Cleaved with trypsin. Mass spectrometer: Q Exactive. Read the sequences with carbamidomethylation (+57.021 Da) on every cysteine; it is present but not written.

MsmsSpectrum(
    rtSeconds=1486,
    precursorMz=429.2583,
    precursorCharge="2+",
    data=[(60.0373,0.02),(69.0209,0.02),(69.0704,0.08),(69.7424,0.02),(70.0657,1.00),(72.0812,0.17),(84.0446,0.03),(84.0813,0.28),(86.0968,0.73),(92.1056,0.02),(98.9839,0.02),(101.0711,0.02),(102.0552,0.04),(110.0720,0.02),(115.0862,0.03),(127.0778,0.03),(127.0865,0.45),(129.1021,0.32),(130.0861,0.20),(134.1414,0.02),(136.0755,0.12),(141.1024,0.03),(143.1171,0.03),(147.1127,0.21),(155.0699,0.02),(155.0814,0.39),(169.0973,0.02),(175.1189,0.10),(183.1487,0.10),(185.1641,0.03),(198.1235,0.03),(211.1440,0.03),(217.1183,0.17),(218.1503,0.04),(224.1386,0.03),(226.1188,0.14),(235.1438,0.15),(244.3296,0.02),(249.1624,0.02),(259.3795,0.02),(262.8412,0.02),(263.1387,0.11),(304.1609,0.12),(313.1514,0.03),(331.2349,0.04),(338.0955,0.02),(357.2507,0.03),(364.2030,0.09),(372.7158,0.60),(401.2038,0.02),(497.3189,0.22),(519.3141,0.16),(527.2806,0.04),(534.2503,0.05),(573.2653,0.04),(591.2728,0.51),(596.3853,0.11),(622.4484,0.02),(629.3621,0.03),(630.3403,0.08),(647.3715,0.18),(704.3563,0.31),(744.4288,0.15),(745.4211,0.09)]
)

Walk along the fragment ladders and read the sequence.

The precursor at m/z 429.2583, charge 2+, has a neutral mass of 856.502 Da.

y ions, from the C-terminus, starting at water plus a proton (19.018):
y1 147.1127: +128.0949 = K
y2 218.1503: +71.0376 = A
y3 331.2349: +113.0846 = L/I
y5 519.3141: +188.0792 = possibly G + M, or S + T
y6 647.3715: +128.0574 = Q
y7 744.4288: +97.0573 = P
MH+ exceeds the last y ion by 113.08, corresponding to L/I

Start at 1.007 (a proton) and follow the b series from the N-terminus:
b2 211.1440: +210.1367 = possibly L/I + P
b? 527.2806: +316.1366 = possibly C(+57.02) + R
Beyond the last b ion, up to the whole peptide (MH+, less water): 312.22 = possibly R + R

These singly charged ions give only part of the sequence: LPQ<gap 188.0792>LAK. Leu and Ile weigh the same, so both are written L.

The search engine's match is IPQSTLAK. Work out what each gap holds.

ST accounts for the 188.0792 gap (calc. 188.080).
Peptide mass: 856.502 Da (calculated).

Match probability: 0.99
Identified fragments: 70.0657 (imm. P) | 86.0968 (imm. L/I) | 372.7158 (y7++) | 129.1021 (y1-H2O) | 84.0813 (imm. K-NH3) | 147.1127 (y1) | 130.0861 (y1-NH3) | 647.3715 (y6) | 519.3141 (y5) | 744.4288 (y7) | 226.1188 (PQ internal) | 183.1487 (a2) | 364.2030 (y7-NH3++) | 630.3403 (y6-NH3) | 218.1503 (y2) | 527.2806 (b5) | 331.2349 (y3) | 198.1235 (PQ-CO internal) | 84.0446 (imm. Q-NH3) | 629.3621 (y6-H2O) | 313.1514 (PQS internal) | 211.1440 (b2) | 101.0711 (imm. Q)